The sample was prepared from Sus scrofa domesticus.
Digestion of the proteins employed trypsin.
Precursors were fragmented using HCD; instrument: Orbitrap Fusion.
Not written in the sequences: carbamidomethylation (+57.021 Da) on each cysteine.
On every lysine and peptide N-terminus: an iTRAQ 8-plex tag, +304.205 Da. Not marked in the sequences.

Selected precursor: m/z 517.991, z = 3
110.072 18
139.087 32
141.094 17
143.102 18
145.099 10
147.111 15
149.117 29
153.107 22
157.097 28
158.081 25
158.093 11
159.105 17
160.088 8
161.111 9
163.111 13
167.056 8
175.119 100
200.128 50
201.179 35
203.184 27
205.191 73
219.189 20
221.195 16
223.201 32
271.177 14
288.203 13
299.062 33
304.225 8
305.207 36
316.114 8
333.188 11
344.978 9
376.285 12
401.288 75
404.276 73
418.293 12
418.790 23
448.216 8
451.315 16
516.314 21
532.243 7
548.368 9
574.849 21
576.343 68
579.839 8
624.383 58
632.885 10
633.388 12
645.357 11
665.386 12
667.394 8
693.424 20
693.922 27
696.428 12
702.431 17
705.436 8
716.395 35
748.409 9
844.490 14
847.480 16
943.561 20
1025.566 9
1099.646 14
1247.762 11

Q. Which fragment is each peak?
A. 175.119 y1, 288.203 y2, 401.288 y3, 516.314 y4, 645.357 y5, 716.395 y6, 574.849 y7^2+, 404.276 b1, 418.790 b2^2+, 576.343 b5^2+, 632.885 b6^2+, 158.093 y1-NH3, 271.177 y2-NH3, 1247.762 b6-NH3, 624.383 b6-NH3^2+, 376.285 a1, 316.114 internal AED, 633.388 internal KAE, 748.409 internal KAED

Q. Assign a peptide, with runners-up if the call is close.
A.
- VKAEDLLR (confidence 99%)

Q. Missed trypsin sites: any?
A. 1 missed, following K2.

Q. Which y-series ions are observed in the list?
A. y1, y2, y3, y4, y5, y6 and y7.